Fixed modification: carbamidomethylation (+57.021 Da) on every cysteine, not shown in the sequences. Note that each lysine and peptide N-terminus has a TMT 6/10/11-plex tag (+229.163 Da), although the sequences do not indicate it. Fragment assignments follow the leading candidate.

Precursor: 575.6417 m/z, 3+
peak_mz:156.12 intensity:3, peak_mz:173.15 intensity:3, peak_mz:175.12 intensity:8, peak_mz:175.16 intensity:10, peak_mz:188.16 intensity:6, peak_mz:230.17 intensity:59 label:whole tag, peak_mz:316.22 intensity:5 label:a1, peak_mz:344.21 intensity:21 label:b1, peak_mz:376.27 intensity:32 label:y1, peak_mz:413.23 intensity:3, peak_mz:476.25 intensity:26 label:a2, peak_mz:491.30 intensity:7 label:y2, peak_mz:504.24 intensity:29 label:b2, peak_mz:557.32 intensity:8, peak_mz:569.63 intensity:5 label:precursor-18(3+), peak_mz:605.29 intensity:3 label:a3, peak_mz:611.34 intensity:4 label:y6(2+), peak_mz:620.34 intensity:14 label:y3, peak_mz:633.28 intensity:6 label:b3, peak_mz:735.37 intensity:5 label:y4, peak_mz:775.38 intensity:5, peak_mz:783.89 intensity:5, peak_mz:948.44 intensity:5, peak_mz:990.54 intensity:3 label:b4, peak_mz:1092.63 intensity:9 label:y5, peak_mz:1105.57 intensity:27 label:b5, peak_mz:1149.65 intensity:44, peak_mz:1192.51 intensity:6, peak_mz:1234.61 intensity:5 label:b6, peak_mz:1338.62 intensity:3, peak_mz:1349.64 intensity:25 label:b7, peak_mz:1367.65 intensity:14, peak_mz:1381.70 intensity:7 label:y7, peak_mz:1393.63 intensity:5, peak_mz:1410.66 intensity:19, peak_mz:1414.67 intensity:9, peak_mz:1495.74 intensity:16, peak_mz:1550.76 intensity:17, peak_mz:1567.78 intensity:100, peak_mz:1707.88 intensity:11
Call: NCEKDEDK
How sure: confident
Also possible: none found
Mods: only the fixed ones; Theoretical neutral mass: 1723.9019 Da; Precursor error: +0.8 ppm; Matched intensity: 49%; Bonds covered: 7 of 7; Protein match: EGF-like domain-containing protein (NEMVEDRAFT_v1g87929, A7RNQ6); Residues: 345-352; Measured neutral mass: 1723.903 Da

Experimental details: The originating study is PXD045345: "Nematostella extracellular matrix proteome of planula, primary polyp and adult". Biological source: Nematostella vectensis. Sample details: material: decellularized mesoglea (extracellular matrix). The digesting enzyme was trypsin. For these measurements the instrument was Q Exactive.